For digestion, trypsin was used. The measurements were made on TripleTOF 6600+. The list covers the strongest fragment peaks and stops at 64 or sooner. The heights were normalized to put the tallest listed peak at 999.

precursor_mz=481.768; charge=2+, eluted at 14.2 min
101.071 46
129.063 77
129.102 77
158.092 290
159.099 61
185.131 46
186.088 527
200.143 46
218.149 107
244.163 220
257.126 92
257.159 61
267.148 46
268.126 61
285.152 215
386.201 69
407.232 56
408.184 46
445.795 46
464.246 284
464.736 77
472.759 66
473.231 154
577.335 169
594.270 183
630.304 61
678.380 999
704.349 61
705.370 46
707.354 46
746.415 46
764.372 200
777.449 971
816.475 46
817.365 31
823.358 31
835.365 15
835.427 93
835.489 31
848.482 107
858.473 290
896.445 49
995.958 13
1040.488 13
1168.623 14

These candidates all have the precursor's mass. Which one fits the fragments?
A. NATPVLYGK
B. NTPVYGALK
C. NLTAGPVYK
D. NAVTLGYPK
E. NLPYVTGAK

Pick D, NAVTLGYPK.

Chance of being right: 0.99
What each peak is:
y1-18 129.102
a2 158.092
b2 186.088
y2 244.163
a3 257.159
b3-18 267.148
b3-17 268.126
b3 285.152
b4 386.201
y3 407.232
y4 464.246
parent-18(2+) 472.759
y5 577.335
y6 678.380
y7 777.449
y8 848.482